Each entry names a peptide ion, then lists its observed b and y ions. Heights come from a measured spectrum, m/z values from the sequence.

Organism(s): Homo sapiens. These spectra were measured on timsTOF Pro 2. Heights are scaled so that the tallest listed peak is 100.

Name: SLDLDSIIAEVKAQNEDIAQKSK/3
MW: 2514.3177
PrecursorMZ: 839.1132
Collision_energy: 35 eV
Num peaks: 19
316.150 65 b3
429.234 53 b4
544.261 57 b5
631.293 35 b6
680.365 67 y12^2
729.899 43 y13^2
744.377 73 b7
794.420 53 y14^2
829.939 54 y15^2
857.461 59 b8
886.481 46 y16^2
928.499 42 b9
986.539 46 y18^2
1044.053 100 y19^2
1057.541 48 b10
1100.595 43 y20^2
1156.610 51 b11
1158.108 32 y21^2
1160.591 63 y10

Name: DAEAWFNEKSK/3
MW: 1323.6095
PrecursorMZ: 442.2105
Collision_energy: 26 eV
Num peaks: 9
316.114 36 b3
362.240 37 y3
469.740 36 y7^2
491.282 46 y4
569.780 49 y9^2
605.325 40 y5
752.394 100 y6
938.473 26 y7
1009.510 7 y8

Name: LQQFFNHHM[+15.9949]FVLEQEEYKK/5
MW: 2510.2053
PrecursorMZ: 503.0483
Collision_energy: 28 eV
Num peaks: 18
242.150 92 b2
275.208 73 y2
370.208 65 b3
438.271 60 y3
477.232 100 y7^2
526.757 84 b8^2
567.314 59 y4
600.274 25 b9^2
696.356 51 y5
723.343 12 b11^2
778.388 51 b6
779.885 61 b12^2
824.415 73 y6
844.406 25 b13^2
915.447 34 b7
953.457 79 y7
1037.478 20 b16^2
1066.542 75 y8

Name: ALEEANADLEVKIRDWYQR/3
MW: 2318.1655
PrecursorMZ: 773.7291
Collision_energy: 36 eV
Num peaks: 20
314.171 84 b3
443.214 24 b4
462.228 52 y6^2
514.251 70 b5
518.770 69 y7^2
628.294 28 b6
632.352 75 y9^2
652.320 94 y4
696.873 28 y10^2
699.331 49 b7
753.415 64 y11^2
767.347 35 y5
810.928 43 y12^2
814.358 40 b8
846.447 39 y13^2
903.468 98 y14^2
938.987 73 y15^2
1003.508 100 y16^2
1068.029 67 y17^2
1155.553 32 b11

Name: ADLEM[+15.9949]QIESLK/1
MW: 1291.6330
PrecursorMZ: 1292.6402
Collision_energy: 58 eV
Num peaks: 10
300.155 100 b3
476.271 57 y4
576.233 64 b5
704.292 70 b6
717.414 63 y6
817.376 34 b7
864.450 75 y7
946.419 74 b8
1033.451 49 b9
1106.576 31 y9

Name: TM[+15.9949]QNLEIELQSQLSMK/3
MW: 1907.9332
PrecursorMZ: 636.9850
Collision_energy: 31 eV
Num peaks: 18
278.153 29 y2
347.184 34 y6^2
365.185 40 y3
377.149 38 b3
467.755 42 y8^2
478.269 53 y4
491.192 38 b4
604.276 50 b5
606.328 19 y5
693.360 88 y6
733.319 77 b6
821.419 100 y7
846.403 15 b7
934.503 36 y8
975.445 18 b8
1063.545 22 y9
1088.529 16 b9
1176.629 17 y10